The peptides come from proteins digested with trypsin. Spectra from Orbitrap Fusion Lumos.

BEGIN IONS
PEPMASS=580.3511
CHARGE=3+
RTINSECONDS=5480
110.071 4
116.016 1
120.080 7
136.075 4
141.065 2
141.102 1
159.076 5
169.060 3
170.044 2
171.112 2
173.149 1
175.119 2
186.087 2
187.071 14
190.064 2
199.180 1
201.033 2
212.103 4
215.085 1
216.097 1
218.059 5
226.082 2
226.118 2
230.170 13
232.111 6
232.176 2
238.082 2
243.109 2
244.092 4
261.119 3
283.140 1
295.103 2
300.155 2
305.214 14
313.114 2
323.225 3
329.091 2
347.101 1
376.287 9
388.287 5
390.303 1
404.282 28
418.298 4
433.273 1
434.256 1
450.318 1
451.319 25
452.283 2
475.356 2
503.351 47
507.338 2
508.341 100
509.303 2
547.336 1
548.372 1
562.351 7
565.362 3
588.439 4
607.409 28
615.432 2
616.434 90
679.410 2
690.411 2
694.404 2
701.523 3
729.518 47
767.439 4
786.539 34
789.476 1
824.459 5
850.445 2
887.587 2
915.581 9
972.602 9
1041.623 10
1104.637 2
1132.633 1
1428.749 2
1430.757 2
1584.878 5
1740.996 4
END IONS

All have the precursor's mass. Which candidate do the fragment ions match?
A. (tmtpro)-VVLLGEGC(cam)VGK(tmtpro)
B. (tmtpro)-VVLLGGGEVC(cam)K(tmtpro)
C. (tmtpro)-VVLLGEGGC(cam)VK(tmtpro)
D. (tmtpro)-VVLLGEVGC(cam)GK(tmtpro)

Answer: A
Series b and y, matched ions: 13 for A, 6 for B, 10 for C and 9 for D.

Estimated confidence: high, 99%
Annotation:
int GE-CO 159.08
int GE-H2O 169.06
int LG 171.11
int GE 187.07
int GC(cam)-CO 190.06
int GC(cam) 218.06
int GEG-H2O 226.08
int GEG 244.09
int LGE 300.16
tag ion 305.21
int EGC(cam)-H2O 329.09
int EGC(cam) 347.10
a1 376.29
b1 404.28
y1 451.32
a2 475.36
b2 503.35
y2 508.34
a3 588.44
y3 607.41
b3 616.43
a4 701.52
b4 729.52
y4 767.44
b5 786.54
y5 824.46
a6 887.59
b6 915.58
b7 972.60
a8 1104.64
b8 1132.63